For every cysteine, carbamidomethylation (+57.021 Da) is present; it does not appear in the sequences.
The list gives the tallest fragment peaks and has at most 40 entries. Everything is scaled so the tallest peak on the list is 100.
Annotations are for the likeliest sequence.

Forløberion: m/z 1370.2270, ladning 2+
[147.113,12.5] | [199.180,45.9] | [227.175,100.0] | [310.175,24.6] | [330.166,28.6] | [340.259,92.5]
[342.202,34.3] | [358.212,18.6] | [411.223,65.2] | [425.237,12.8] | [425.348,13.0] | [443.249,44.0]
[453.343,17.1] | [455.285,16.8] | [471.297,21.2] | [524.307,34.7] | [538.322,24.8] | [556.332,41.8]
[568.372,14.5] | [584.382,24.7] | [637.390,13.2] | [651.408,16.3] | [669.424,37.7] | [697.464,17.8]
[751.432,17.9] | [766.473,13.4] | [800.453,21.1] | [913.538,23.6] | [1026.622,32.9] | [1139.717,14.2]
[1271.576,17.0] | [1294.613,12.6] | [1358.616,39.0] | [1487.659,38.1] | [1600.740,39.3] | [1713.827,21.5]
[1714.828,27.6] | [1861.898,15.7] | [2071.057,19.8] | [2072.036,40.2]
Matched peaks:
* 147.113 = y1 +K
* 310.175 = y2 +Y
* 411.223 = y3 +T
* 524.307 = y4 +L
* 637.390 = y5 +L
* 751.432 = y6 +N
* 1271.576 = y10
* 1358.616 = y11 +S
* 1487.659 = y12 +E
* 1600.740 = y13 +L
* 1713.827 = y14 +L
* 227.175 = b2 +LI
* 340.259 = b3 +L
* 453.343 = b4 +L
* 568.372 = b5 +D
* 669.424 = b6 +T
* 766.473 = b7 +P
* 1026.622 = b9 +LF
* 1139.717 = b10 +L
* 1294.613 = y11-CH4SO
* 651.408 = b6-H2O
* 199.180 = a2
* 425.348 = a4
* 330.166 = int LDT
* 342.202 = int LLD
* 358.212 = int PLF
* 443.249 = int LLDT
* 455.285 = int ILLD
* 471.297 = int PLFL
* 584.382 = int PLFLL
* 1714.828 = y14 iso1
Rank 1: LILLDTPLFLLESDEM[+15.9949]ENLLTYK
Estimated probability: 0.99
Next best: nothing close
Mods: oxidation on M16
Molecular formula: C126H203N25O40S
Error: +2.0 ppm
Explained intensity: 81%
Bonds covered: 17 of 22
Residues the ladder does not order: L8-F9, D14-E17

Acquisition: Species sampled: Homo sapiens. Proteins were digested with trypsin. The fragmentation method was HCD.